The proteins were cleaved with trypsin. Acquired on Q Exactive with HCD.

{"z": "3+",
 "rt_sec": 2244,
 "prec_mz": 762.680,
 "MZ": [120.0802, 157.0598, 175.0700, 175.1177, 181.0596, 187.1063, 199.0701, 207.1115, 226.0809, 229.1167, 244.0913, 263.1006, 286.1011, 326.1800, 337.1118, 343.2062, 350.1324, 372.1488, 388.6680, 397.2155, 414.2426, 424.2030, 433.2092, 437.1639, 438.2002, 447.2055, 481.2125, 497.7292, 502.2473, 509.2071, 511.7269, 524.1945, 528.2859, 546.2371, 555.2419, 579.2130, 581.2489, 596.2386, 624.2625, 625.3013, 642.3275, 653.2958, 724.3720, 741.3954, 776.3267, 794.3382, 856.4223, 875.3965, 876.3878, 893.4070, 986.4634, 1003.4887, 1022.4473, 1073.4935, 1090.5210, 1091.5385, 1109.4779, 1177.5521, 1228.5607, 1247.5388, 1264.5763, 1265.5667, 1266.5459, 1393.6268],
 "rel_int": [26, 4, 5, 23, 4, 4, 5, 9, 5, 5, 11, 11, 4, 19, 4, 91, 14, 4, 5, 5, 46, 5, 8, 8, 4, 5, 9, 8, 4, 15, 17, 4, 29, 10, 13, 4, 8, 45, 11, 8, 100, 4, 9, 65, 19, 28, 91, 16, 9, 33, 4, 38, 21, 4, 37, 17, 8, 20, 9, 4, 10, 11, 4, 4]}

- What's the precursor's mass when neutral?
  2285.018 Da, from (m/z − 1.00728) × 3.

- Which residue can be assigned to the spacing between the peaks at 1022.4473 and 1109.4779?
  The observed gap, 87.0306, agrees with the residue mass of serine (S), 87.0320.

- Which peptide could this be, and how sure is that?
  NEQHSPTVESSSFDVNNAPAR
Assignment confidence: 0.90

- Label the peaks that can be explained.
  175.1177 is y1, 343.2062 is y3, 414.2426 is y4, 528.2859 is y5, 642.3275 is y6, 741.3954 is y7, 856.4223 is y8, 1003.4887 is y9, 502.2473 is y9++, 1090.5210 is y10, 1177.5521 is y11, 1264.5763 is y12, 1393.6268 is y13, 244.0913 is b2, 372.1488 is b3, 509.2071 is b4, 596.2386 is b5, 794.3382 is b7, 893.4070 is b8, 447.2055 is b8++, 1022.4473 is b9, 511.7269 is b9++, 1109.4779 is b10, 555.2419 is b10++, 326.1800 is y3-NH3, 397.2155 is y4-NH3, 625.3013 is y6-NH3, 724.3720 is y7-NH3, 986.4634 is y9-NH3, 1073.4935 is y10-NH3, 226.0809 is b2-H2O, 579.2130 is b5-NH3, 776.3267 is b7-H2O, 388.6680 is b7-H2O++, 875.3965 is b8-H2O, 438.2002 is b8-H2O++, 546.2371 is b10-H2O++, 481.2125 is a4, 157.0598 is internal SS-H2O, 175.0700 is internal SS, 229.1167 is internal VE, 263.1006 is internal FD, 350.1324 is internal SFD, 437.1639 is internal SSFD, 120.0802 is imm. F

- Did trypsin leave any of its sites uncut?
  No missed cleavages.

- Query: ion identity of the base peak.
  That's y6 at m/z 642.3275, in other words the last 6 residues (NNAPAR), charge 1+.

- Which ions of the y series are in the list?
  y1, y3, y4, y5, y6, y7, y8, y9, y10, y11, y12 and y13.